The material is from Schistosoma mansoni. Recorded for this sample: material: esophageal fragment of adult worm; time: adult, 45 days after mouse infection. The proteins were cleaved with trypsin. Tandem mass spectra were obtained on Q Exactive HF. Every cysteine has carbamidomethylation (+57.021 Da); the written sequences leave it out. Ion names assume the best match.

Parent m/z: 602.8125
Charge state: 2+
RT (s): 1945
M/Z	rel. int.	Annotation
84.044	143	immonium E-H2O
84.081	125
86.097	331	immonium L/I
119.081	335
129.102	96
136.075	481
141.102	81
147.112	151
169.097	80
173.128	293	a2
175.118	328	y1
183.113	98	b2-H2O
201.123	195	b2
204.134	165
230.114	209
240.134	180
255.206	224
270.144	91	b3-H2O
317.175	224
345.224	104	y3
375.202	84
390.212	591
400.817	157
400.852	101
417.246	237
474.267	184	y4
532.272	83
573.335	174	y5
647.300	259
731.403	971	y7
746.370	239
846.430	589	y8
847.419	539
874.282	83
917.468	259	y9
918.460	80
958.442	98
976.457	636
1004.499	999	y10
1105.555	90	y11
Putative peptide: VTSADGTVEIGR [high]
Modified residues: none; Calculated mass: 1203.6095 Da; From protein: Phospholipid scramblase (A0A5K4FA55); Taxon: Schistosoma mansoni